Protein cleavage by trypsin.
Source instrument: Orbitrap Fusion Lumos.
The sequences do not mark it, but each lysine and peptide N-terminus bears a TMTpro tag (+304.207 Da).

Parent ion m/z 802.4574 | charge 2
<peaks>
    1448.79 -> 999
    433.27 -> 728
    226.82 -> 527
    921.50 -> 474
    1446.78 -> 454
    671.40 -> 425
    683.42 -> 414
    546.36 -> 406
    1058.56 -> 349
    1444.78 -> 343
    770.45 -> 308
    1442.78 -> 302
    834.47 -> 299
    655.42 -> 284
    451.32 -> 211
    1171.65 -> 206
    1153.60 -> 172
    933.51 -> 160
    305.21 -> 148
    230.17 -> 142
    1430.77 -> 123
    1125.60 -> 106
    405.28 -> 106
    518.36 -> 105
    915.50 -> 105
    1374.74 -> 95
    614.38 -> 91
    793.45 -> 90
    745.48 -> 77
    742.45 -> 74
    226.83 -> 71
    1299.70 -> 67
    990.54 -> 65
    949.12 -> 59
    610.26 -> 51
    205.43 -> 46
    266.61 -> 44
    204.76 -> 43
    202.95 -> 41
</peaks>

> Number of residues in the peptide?
It has 8 residues.

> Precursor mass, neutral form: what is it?
The neutral mass is 1602.900 Da, from (m/z − 1.00728) × 2.

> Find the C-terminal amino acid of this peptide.
Lysine (K)

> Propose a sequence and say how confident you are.
QLHSYGYK 99%

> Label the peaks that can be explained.
451.32 (y1) | 614.38 (y2) | 671.40 (y3) | 834.47 (y4) | 921.50 (y5) | 1058.56 (y6) | 1171.65 (y7) | 433.27 (b1) | 546.36 (b2) | 683.42 (b3) | 770.45 (b4) | 933.51 (b5) | 990.54 (b6) | 1153.60 (b7) | 915.50 (b5-H2O) | 405.28 (a1) | 518.36 (a2) | 655.42 (a3) | 742.45 (a4) | 1125.60 (a7) | 793.45 (prec-H2O++) | 305.21 (intact tag)

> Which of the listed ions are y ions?
y1, y2, y3, y4, y5, y6 and y7.

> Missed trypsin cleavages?
No.

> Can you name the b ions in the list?
b1, b2, b3, b4, b5, b6 and b7.